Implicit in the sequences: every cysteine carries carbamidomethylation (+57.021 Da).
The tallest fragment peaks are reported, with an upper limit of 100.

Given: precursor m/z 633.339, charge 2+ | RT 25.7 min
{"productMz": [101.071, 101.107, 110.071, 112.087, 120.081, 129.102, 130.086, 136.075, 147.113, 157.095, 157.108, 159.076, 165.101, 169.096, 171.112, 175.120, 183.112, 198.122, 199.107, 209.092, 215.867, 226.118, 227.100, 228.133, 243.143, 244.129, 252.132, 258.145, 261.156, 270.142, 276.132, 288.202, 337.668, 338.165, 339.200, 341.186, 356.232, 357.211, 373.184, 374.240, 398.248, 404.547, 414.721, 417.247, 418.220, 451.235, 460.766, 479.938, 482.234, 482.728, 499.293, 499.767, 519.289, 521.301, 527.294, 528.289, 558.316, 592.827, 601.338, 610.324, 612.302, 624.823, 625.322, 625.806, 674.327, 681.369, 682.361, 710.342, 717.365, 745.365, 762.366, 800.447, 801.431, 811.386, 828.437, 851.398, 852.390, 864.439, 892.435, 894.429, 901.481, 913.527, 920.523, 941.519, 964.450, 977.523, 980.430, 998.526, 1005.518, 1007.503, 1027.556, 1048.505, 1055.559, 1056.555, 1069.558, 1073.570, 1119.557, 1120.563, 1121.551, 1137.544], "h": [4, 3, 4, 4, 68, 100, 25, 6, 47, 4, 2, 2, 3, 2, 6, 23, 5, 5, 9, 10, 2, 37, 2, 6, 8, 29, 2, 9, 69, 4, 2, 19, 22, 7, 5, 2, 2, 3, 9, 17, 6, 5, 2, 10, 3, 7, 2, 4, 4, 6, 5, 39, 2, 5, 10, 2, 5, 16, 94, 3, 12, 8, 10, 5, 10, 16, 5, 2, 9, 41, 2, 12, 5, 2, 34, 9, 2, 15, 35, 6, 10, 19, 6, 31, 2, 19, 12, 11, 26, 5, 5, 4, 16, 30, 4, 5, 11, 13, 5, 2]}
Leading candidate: RLQEM[+15.9949]AFLNK
Reliability: near certain, 99%
Modifications: oxidation on M5 | Molecular formula: C55H92N16O16S | Theoretical neutral mass: 1264.6598 Da | Explained intensity: 64% | Taxon: Frankia alni | Neutral mass: 1264.663 Da
Fragment assignments:
m/z 147.11: y(1) +K
m/z 261.16: y(2) +N
m/z 374.24: y(3) +L
m/z 521.30: y(4) +F
m/z 398.25: b(3) +RLQ
m/z 527.29: b(4) +E
m/z 674.33: b(5) +M[+15.9949]
m/z 337.67: b(5)²⁺
m/z 745.37: b(6) +A
m/z 373.18: b(6)²⁺
m/z 892.44: b(7) +F
m/z 1005.52: b(8) +L
m/z 1119.56: b(9) +N
m/z 129.10: y(1)-H2O
m/z 130.09: y(1)-NH3
m/z 243.14: y(2)-H2O
m/z 244.13: y(2)-NH3
m/z 356.23: y(3)-H2O
m/z 357.21: y(3)-NH3
m/z 851.40: y(7)-NH3
m/z 681.37: b(6)-CH4SO
m/z 828.44: b(7)-CH4SO
m/z 941.52: b(8)-CH4SO
m/z 1055.56: b(9)-CH4SO
m/z 717.37: a(6)
m/z 864.44: a(7)
m/z 977.52: a(8)
m/z 601.34: precursor-CH4SO²⁺
m/z 624.82: precursor-NH3²⁺
m/z 101.07: Imm-Q
m/z 101.11: Imm-K
m/z 112.09: Imm-R-NH3
m/z 120.08: Imm-F
m/z 625.32: precursor-NH3²⁺+i
m/z 1120.56: b(9)+i

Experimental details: The sample derives from Frankia alni ACN14a. Experimental condition: strain: ACN14a. Protease used: trypsin. Analysis was carried out on Q Exactive.